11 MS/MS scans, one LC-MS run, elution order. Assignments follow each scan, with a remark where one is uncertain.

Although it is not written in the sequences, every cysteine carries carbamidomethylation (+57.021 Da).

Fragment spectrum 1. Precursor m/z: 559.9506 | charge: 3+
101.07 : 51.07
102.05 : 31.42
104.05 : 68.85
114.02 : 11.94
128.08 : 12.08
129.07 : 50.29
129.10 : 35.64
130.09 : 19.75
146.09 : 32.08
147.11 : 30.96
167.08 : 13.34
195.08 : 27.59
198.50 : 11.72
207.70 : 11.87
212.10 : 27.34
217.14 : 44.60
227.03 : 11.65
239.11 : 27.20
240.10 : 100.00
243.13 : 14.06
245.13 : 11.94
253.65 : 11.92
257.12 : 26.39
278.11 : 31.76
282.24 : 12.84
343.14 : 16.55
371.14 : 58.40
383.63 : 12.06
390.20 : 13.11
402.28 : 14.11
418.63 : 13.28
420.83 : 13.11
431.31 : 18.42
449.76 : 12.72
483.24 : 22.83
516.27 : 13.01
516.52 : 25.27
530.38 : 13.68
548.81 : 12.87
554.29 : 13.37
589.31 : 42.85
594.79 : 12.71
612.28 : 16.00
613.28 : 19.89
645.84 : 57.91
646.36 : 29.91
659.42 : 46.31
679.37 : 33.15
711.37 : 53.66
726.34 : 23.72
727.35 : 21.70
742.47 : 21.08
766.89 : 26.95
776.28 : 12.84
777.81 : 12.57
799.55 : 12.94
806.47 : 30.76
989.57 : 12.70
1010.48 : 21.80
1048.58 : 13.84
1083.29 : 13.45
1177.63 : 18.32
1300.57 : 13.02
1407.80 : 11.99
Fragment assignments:
- 147.11: y1 +K
- 431.31: y3 +RK
- 530.38: y4 +V
- 659.42: y5 +E
- 806.47: y6 +M(+15.99)
- 1048.58: y8 +NQ
- 589.31: y9(2+) +E
- 645.84: y10(2+) +L
- 711.37: y11(2+) +M
- 257.12: b2 +QQ
- 129.10: y1-H2O
- 130.09: y1-NH3
- 516.27: y8-NH3(2+)
- 679.37: y11-CH4SO(2+)
- 766.89: y12-NH3(2+)
- 239.11: b2-H2O
- 240.10: b2-NH3
- 371.14: b3-NH3
- 483.24: b4-H2O
- 612.28: b5-H2O
- 726.34: b6-H2O
- 101.07: a1
- 217.14: internal ML-CO
- 243.13: internal LE
- 245.13: internal ML
- 102.05: E immonium
- 104.05: M immonium
Candidate: QQMLENQM(+15.99)EVRKK (very high, 99%)
Formula: C68H120N22O23S2
Calculated mass: 1676.8338 Da
Precursor mass error: -2.3 ppm
Protein's organism: Homo sapiens

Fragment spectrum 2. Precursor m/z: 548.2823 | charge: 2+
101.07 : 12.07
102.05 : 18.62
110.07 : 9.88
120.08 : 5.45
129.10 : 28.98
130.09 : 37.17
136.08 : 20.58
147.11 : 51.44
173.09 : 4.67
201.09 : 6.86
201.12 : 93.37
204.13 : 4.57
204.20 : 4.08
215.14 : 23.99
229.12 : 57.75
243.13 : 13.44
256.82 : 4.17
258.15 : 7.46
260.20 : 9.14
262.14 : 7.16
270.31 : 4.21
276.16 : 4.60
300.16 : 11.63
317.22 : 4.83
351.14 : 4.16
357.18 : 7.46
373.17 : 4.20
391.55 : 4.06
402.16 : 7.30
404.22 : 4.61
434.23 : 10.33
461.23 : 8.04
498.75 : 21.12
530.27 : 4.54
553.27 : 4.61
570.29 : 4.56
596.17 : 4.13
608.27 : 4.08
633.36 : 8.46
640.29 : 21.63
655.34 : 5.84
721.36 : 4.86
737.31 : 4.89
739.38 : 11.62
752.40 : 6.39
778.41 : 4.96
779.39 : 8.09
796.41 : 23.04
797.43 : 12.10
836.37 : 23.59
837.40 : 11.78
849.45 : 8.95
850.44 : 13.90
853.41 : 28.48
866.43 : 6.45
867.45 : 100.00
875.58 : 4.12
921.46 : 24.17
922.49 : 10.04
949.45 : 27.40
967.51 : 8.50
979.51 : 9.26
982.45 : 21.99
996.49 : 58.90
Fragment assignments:
- 147.11: y1 +K
- 260.20: y2 +L
- 317.22: y3 +G
- 633.36: y5 +RC
- 796.41: y6 +Y
- 867.45: y7 +A
- 434.23: y7(2+)
- 996.49: y8 +E
- 498.75: y8(2+)
- 229.12: b2 +VE
- 300.16: b3 +A
- 836.37: b7
- 949.45: b8 +L
- 129.10: y1-H2O
- 130.09: y1-NH3
- 779.39: y6-NH3
- 850.44: y7-NH3
- 201.12: a2
- 921.46: a8
- 173.09: internal EA-CO
- 201.09: internal EA
- 102.05: E immonium
- 136.08: Y immonium
Candidate: VEAYRCGLK (very high, 99%)
Formula: C47H78N14O14S
Calculated mass: 1094.5543 Da
Precursor mass error: -3.8 ppm
Protein's organism: Homo sapiens

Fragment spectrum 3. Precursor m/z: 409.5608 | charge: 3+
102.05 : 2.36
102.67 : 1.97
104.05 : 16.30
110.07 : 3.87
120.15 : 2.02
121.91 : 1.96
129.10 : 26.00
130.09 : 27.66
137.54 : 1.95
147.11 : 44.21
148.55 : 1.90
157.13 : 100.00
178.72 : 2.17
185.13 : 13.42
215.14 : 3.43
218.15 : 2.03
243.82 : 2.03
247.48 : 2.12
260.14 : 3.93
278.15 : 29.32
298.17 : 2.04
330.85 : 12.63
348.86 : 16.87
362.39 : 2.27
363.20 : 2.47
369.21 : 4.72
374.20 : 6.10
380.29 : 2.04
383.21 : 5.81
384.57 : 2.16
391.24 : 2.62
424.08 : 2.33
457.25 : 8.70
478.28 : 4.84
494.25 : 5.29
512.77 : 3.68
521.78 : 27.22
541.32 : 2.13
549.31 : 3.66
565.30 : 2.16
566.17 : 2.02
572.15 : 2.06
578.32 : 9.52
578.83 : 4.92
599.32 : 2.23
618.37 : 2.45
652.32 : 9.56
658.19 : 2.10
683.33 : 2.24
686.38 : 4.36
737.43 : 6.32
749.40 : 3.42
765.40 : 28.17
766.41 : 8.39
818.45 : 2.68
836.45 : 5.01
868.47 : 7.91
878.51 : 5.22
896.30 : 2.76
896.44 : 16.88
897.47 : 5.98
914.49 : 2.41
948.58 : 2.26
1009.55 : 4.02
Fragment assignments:
- 147.11: y1 +K
- 278.15: y2 +M
- 391.24: y3 +L
- 478.28: y4 +S
- 549.31: y5 +A
- 457.25: y8(2+) +ARH
- 521.78: y9(2+) +E
- 578.32: y10(2+) +I
- 185.13: b2 +AI
- 541.32: b5 +EAR
- 749.40: b7 +HA
- 836.45: b8 +S
- 129.10: y1-H2O
- 130.09: y1-NH3
- 260.14: y2-H2O
- 512.77: y9-H2O(2+)
- 157.13: a2
- 102.05: E immonium
- 104.05: M immonium
- 110.07: H immonium
Candidate: AIEARHASLMK (very high, 99%)
Formula: C52H91N17O15S
Calculated mass: 1225.6601 Da
Precursor mass error: +0.4 ppm
Protein's organism: Homo sapiens

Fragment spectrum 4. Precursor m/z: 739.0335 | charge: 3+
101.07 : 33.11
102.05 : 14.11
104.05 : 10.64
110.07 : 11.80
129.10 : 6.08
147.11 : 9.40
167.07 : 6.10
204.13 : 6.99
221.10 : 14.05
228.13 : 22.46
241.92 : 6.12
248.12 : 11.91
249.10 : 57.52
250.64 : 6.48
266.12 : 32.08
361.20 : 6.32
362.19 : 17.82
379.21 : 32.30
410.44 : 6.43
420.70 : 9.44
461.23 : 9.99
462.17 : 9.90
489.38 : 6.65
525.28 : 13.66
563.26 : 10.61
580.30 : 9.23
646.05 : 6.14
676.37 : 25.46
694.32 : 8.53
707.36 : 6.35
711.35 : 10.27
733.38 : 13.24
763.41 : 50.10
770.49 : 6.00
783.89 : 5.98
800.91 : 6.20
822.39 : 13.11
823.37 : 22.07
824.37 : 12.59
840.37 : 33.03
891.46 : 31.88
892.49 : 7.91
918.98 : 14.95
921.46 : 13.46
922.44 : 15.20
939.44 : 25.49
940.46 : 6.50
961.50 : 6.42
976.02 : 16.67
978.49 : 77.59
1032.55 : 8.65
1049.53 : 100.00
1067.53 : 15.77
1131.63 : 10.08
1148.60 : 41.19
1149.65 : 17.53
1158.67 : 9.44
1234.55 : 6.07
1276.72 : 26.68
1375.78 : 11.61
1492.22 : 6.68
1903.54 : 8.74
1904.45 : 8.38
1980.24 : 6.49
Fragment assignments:
- 147.11: y1 +K
- 204.13: y2 +G
- 676.37: y6
- 763.41: y7 +S
- 891.46: y8 +Q
- 978.49: y9 +S
- 1049.53: y10 +A
- 525.28: y10(2+)
- 1148.60: y11 +V
- 266.12: b2 +QH
- 379.21: b3 +L
- 840.37: b7
- 939.44: b8 +V
- 129.10: y1-H2O
- 248.12: b2-H2O
- 249.10: b2-NH3
- 361.20: b3-H2O
- 362.19: b3-NH3
- 563.26: b5-NH3
- 101.07: a1
- 228.13: internal VQ
- 102.05: E immonium
- 104.05: M immonium
- 110.07: H immonium
Candidate: QHLSNMEVQVASQSSQRTGK (very high, 99%)
Formula: C89H151N31O33S
Calculated mass: 2214.0811 Da
Precursor mass error: -1.1 ppm
Protein's organism: Homo sapiens

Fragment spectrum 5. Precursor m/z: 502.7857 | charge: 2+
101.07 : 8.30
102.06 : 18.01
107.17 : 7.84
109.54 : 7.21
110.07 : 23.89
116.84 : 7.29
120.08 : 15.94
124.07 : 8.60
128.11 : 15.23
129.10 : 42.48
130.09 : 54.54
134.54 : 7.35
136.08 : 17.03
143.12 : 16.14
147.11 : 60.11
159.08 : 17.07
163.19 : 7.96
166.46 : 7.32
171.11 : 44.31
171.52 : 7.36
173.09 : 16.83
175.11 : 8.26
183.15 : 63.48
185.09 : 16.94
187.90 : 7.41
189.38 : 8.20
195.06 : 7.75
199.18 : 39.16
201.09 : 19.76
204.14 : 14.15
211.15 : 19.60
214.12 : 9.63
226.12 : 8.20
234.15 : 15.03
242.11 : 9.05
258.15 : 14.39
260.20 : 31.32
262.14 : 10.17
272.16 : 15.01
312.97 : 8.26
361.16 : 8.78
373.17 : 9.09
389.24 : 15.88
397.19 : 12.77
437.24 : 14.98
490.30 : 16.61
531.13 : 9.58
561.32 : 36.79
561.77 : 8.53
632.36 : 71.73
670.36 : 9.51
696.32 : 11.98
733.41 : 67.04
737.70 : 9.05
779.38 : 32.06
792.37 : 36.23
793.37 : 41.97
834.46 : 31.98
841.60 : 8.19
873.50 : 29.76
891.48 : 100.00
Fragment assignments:
- 147.11: y1 +K
- 260.20: y2 +L
- 389.24: y3 +E
- 490.30: y4 +T
- 561.32: y5 +A
- 632.36: y6 +A
- 733.41: y7 +T
- 834.46: y8 +T
- 891.48: y9 +G
- 171.11: b2 +LG
- 272.16: b3 +T
- 129.10: y1-H2O
- 130.09: y1-NH3
- 437.24: y9-H2O(2+)
- 143.12: a2
- 159.08: internal GT
- 173.09: internal TA
- 373.17: internal AATE
- 102.06: E immonium
Candidate: LGTTAATELK (very high, 99%)
Formula: C43H77N11O16
Calculated mass: 1003.5550 Da
Precursor mass error: +1.9 ppm
Protein's organism: Homo sapiens

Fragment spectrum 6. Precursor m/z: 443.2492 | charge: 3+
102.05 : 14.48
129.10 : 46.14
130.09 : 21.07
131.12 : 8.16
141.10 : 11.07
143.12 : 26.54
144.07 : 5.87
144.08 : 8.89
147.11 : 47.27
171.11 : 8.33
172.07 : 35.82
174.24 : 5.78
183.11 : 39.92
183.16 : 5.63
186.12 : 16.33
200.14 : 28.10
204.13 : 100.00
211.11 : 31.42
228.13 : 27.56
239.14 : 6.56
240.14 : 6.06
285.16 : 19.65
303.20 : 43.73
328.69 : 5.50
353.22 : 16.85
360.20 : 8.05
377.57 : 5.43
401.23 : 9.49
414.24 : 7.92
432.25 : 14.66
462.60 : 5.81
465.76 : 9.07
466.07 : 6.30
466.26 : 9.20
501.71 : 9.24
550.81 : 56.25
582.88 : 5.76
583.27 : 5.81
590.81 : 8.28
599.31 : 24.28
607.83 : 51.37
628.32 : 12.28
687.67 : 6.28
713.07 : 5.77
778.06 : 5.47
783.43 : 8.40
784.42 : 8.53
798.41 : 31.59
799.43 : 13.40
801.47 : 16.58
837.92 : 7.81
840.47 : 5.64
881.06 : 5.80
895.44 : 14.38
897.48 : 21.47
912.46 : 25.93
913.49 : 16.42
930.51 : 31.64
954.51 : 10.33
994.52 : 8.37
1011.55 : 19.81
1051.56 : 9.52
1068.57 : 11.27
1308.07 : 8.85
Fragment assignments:
- 147.11: y1 +K
- 204.13: y2 +G
- 303.20: y3 +V
- 432.25: y4 +E
- 401.23: y7(2+) +NRV
- 930.51: y8 +E
- 465.76: y8(2+)
- 550.81: y10(2+) +GL
- 607.83: y11(2+) +N
- 228.13: b2 +LN
- 285.16: b3 +G
- 129.10: y1-H2O
- 130.09: y1-NH3
- 186.12: y2-H2O
- 414.24: y4-H2O
- 599.31: y11-NH3(2+)
- 211.11: b2-NH3
- 200.14: a2
- 143.12: internal GL-CO
- 144.08: internal NG-CO
- 171.11: internal GL
- 172.07: internal NG
- 102.05: E immonium
- 466.26: y8(2+) M+1
Candidate: LNGLENRVEVGK (very high, 99%)
Formula: C56H98N18O19
Calculated mass: 1326.7256 Da
Precursor mass error: +0.2 ppm
Protein's organism: Homo sapiens

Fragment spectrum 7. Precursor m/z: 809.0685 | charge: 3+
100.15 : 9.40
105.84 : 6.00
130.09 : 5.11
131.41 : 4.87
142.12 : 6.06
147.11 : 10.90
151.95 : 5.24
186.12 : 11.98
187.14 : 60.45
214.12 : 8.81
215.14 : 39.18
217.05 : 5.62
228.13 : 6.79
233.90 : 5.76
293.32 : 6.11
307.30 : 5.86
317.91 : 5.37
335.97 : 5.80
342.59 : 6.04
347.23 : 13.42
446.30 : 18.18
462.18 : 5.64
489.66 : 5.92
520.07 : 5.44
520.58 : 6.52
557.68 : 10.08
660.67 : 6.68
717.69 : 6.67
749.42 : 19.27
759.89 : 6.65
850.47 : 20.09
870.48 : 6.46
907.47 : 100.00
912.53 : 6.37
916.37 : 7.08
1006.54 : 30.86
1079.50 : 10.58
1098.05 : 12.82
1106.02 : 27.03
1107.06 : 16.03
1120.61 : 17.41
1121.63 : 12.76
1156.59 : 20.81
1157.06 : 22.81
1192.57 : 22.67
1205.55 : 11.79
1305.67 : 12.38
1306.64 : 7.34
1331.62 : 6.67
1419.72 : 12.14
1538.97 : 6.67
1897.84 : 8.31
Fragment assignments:
- 147.11: y1 +K
- 347.23: y3 +SL
- 446.30: y4 +V
- 907.47: y9
- 1006.54: y10 +V
- 1106.02: y21(2+)
- 215.14: b2 +IT
- 130.09: y1-NH3
- 187.14: a2
- 186.12: internal NV-CO
- 214.12: internal NV
- 228.13: internal LN
Candidate: ITGDDSMRTSQLNVGTSTDVSLK (high, 90%)
Formula: C98H169N29O40S
Calculated mass: 2424.1802 Da
Precursor mass error: +1.4 ppm
Protein's organism: Homo sapiens

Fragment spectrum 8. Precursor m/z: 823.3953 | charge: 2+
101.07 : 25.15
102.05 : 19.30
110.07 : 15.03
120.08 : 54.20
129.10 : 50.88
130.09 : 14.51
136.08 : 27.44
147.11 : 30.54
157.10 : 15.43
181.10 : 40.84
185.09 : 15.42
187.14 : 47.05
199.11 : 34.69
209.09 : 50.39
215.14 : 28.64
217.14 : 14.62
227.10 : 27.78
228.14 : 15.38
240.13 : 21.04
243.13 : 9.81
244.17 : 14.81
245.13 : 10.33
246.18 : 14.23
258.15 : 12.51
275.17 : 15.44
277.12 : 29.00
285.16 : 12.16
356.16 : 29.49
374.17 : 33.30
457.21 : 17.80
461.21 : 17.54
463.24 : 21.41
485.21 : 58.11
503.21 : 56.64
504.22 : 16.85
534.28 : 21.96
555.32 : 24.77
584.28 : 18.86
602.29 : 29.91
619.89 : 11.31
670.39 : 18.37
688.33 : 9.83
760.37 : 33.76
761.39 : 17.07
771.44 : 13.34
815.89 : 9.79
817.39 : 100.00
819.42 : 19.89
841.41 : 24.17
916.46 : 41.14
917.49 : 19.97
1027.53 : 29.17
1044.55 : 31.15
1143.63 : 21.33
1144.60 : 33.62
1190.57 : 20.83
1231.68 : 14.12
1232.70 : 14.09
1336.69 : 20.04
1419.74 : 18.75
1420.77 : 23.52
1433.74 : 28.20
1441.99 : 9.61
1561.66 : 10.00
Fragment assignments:
- 147.11: y1 +K
- 275.17: y2 +Q
- 463.24: y4 +GM
- 534.28: y5 +A
- 760.37: y7 +PE
- 817.39: y8 +G
- 916.46: y9 +V
- 227.10: b2 +(+42.01)-SP
- 374.17: b3 +F
- 503.21: b4 +E
- 602.29: b5 +V
- 129.10: y1-H2O
- 130.09: y1-NH3
- 258.15: y2-NH3
- 209.09: b2-H2O
- 356.16: b3-H2O
- 485.21: b4-H2O
- 584.28: b5-H2O
- 102.05: a1
- 199.11: a2
- 157.10: internal VG
- 217.14: internal PF-CO
- 228.14: internal VQ
- 245.13: internal PF
- 277.12: internal FE
- 285.16: internal QVG
- 101.07: Q immonium
- 120.08: F immonium
Candidate: (+42.01)-SPFEVQVGPEAGMQK (very high, 99%)
Formula: C72H112N18O24S
Calculated mass: 1644.7818 Da
Precursor mass error: -3.5 ppm
Protein's organism: Homo sapiens

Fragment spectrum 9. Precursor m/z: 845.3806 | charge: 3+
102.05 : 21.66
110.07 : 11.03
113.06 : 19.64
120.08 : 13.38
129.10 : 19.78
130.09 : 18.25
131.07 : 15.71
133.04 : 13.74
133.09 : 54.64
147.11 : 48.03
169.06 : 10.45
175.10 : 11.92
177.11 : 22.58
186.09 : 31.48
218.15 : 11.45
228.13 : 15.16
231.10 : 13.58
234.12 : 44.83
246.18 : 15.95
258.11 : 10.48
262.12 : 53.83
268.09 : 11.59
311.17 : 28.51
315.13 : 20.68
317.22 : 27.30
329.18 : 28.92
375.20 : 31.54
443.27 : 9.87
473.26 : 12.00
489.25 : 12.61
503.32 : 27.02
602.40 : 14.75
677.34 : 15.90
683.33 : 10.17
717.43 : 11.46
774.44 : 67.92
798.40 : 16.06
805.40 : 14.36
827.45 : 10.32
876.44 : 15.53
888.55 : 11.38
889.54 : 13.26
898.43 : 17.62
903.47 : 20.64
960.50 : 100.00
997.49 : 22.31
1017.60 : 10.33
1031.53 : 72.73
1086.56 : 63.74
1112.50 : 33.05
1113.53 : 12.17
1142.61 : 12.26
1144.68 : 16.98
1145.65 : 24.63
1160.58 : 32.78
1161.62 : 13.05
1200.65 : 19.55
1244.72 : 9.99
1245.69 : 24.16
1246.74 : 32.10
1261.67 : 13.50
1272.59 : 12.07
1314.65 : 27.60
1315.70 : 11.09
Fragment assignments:
- 147.11: y1 +K
- 317.22: y3 +GI
- 503.32: y5 +SV
- 602.40: y6 +V
- 774.44: y8 +GD
- 903.47: y9 +E
- 960.50: y10 +G
- 1031.53: y11 +A
- 1160.58: y12 +E
- 186.09: b2 +AN
- 315.13: b3 +E
- 997.49: b9
- 1112.50: b10 +D
- 129.10: y1-H2O
- 130.09: y1-NH3
- 169.06: b2-NH3
- 258.11: internal EAG
- 102.05: E immonium
- 110.07: H immonium
- 120.08: F immonium
- 133.04: C(cam) immonium
Candidate: ANEPTHFTVDCTEAGEGDVSVGIK isolated at M+1 (high, 90%)
Formula: C106H165N29O41S
Calculated mass: 2532.1438 Da
Protein's organism: Homo sapiens

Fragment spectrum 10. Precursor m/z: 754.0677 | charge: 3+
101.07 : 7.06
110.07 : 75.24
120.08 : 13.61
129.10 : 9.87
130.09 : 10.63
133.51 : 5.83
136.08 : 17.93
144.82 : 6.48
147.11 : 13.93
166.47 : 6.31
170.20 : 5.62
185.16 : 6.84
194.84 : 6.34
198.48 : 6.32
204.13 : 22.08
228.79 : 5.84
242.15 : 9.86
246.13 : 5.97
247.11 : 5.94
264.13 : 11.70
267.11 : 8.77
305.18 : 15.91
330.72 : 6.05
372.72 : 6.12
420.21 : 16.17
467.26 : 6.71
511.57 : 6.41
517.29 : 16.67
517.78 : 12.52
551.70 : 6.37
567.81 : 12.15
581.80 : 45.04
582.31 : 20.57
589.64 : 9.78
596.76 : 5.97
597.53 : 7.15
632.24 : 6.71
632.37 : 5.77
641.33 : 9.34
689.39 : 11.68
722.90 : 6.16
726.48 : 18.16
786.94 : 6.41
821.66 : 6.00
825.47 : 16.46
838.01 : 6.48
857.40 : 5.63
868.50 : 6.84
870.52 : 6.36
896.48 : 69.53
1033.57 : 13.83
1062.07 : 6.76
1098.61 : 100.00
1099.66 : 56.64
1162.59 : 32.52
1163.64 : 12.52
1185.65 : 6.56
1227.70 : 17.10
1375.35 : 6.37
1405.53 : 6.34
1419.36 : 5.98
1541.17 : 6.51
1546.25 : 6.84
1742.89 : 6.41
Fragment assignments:
- 147.11: y1 +K
- 204.13: y2 +G
- 305.18: y3 +T
- 420.21: y4 +D
- 632.37: y6 +VL
- 689.39: y7 +G
- 1098.61: y11
- 641.33: b5
- 896.48: b8 +LAA
- 517.29: b9(2+) +H
- 1162.59: b10 +E
- 581.80: b10(2+)
- 129.10: y1-H2O
- 130.09: y1-NH3
- 242.15: internal IQ
- 267.11: internal HE
- 467.26: internal PAIQG
- 101.07: Q immonium
- 110.07: H immonium
Candidate: (+42.01)-RLEAELAAHEPAIQGVLDTGK (high, 90%)
Formula: C98H162N28O33
Calculated mass: 2259.1859 Da
Precursor mass error: -2.1 ppm
Protein's organism: Homo sapiens

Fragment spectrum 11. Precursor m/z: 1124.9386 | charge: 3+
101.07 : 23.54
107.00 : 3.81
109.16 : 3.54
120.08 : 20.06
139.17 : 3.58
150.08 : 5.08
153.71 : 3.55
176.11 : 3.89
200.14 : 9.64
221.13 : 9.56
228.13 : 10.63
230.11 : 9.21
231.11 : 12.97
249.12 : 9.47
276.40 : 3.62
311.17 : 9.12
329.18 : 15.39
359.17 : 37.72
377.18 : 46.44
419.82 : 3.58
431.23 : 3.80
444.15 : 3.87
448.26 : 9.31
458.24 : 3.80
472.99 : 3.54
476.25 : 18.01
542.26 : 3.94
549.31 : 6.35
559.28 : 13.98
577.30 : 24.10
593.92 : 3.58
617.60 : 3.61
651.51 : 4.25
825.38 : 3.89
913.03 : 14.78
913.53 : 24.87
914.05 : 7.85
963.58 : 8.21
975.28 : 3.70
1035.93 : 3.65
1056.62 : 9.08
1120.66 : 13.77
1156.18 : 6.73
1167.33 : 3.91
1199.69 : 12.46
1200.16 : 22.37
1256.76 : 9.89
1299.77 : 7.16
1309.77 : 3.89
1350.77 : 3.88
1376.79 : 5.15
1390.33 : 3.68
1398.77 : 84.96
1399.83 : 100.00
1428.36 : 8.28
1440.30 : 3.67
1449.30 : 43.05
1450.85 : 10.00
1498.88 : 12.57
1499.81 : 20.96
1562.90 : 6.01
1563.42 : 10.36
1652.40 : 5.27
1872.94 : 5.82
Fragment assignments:
- 913.03: y16(2+)
- 1398.77: y25(2+)
- 1449.30: y26(2+) +T
- 249.12: b2 +FT
- 377.18: b3 +Q
- 476.25: b4 +V
- 577.30: b5 +T
- 1399.83: y12-H2O
- 1498.88: y13-H2O
- 1440.30: y26-H2O(2+)
- 231.11: b2-H2O
- 359.17: b3-H2O
- 458.24: b4-H2O
- 559.28: b5-H2O
- 221.13: a2
- 448.26: a4
- 200.14: internal QV-CO
- 228.13: internal QV
- 230.11: internal TQ
- 311.17: internal PNV
- 329.18: internal TQV
- 101.07: Q immonium
- 120.08: F immonium
- 913.53: y16(2+) M+1
Candidate: FTQVTPTSLSAQWTPPNVQLTGYRVRVTPK (low, 60%); alternatively something else (low, 40%)

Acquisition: The sample comes from Homo sapiens. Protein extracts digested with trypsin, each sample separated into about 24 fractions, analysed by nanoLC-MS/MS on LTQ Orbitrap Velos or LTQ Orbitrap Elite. Proteolytic enzyme: trypsin. Fragmentation: HCD.